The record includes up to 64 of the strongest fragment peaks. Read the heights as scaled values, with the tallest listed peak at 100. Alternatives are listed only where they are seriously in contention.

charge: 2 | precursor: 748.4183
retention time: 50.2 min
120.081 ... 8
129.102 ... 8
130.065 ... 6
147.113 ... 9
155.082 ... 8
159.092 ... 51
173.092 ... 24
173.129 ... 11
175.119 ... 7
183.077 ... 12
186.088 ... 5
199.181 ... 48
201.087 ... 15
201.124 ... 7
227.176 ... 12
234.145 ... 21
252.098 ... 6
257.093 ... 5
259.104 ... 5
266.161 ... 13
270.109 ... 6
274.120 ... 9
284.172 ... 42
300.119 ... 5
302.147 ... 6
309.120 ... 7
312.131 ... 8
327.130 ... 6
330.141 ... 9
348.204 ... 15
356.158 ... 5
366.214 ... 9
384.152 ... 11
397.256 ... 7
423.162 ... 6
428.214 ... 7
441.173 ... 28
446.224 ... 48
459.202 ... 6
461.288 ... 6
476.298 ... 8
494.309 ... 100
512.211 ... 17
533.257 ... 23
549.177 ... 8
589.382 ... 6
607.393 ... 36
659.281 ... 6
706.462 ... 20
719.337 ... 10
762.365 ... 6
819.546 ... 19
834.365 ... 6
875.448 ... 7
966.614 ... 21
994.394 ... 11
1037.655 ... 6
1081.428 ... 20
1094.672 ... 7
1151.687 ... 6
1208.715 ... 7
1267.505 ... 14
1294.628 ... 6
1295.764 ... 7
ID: EASGGGAFLVLPLHK
Certainty: firm
Could also be: none close
Mods: none | Theoretical neutral mass: 1494.8195 Da | Error: +1.7 ppm | Share of listed intensity explained: 52% | Cleavages seen: 13 of 14 | Source protein: Coronin-1C (CORO1C, Q9ULV4) | Location: 51-65 | Protein's organism: Homo sapiens | Order not shown by the fragments: E1-A2
Ion assignments: 120.081 imm F, 129.102 y1-H2O, 147.113 y1, 173.092 a2, 183.077 b2-H2O, 186.088 internal GGA, 201.087 b2, 259.104 internal SGGG, 266.161 y2-H2O, 270.109 b3-H2O, 284.172 y2, 327.130 b4-H2O, 348.204 internal PLH, 384.152 b5-H2O, 397.256 y3, 441.173 b6-H2O, 461.288 internal LPLH, 476.298 y4-H2O, 494.309 y4, 512.211 b7-H2O, 607.393 y5, 659.281 b8-H2O, 706.462 y6, 819.546 y7, 966.614 y8, 1037.655 y9, 1094.672 y10, 1151.687 y11, 1208.715 y12

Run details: Taxonomy: Homo sapiens. The fragmentation method was HCD.